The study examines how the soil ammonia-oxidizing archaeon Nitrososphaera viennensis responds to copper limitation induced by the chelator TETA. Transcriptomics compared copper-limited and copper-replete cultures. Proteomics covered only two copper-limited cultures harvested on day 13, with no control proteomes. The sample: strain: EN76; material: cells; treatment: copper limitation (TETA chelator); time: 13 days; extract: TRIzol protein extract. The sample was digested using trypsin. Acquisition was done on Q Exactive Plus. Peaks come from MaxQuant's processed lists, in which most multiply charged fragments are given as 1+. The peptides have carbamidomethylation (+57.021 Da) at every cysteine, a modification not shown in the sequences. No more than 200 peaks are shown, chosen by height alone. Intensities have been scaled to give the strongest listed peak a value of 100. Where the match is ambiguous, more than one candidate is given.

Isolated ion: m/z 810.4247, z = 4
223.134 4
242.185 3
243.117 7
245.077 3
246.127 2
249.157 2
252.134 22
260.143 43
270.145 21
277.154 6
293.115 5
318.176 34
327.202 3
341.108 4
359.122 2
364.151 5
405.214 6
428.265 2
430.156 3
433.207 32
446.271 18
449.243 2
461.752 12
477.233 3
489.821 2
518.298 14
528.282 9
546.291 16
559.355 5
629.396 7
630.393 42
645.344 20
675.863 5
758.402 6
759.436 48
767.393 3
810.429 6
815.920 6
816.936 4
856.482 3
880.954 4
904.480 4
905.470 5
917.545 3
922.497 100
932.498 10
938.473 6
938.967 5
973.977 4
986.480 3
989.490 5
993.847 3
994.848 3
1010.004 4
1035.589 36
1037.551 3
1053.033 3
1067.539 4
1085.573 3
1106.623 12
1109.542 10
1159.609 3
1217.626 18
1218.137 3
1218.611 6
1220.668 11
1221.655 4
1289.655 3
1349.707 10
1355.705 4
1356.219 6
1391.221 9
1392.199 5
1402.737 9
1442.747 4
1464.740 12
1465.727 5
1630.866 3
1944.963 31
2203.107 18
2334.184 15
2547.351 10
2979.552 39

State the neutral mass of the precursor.
Mass (neutral) 3237.670 Da, computed as (m/z − 1.00728) × 4.

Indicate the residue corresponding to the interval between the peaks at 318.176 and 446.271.
A gap of 128.095 fits lysine (K), residue mass 128.095.

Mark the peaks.
int. LK 242.185
b(2)-17 243.117
int. DE 245.077
int. YL-28 249.157
int. PTA-18 252.134
b(2) 260.143
int. PTA 270.145
int. YL 277.154
int. YE 293.115
y(3) 318.176
int. KPT 327.202
int. DEN-18 341.108
int. DEN 359.122
int. YEA 364.151
y(4)-18 428.265
int. DENA 430.156
int. PTAY 433.207
y(4) 446.271
y(8)^2 461.752
int. ALYE 477.233
y(9)^2 518.298
int. PTAYL 546.291
y(5) 559.355
y(6) 630.393
y(7) 759.436
prec^4 810.429
y(8)-17 905.470
y(8) 922.497
y(27)^3 993.847
b(18)^2 1010.004
y(9) 1035.589
y(10) 1106.623
y(22)^2 1217.626
y(22)^2 M+1 1218.137
y(11) 1220.668
y(12) 1349.707
y(24)^2 1355.705
y(25)^2 1391.221
y(13) 1464.740
y(20)-18 2203.107
y(23) 2547.351
y(27) 2979.552

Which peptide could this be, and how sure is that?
{"MKPTAYLVNTSRGEIIDENALYEALKNGK": "near certain"}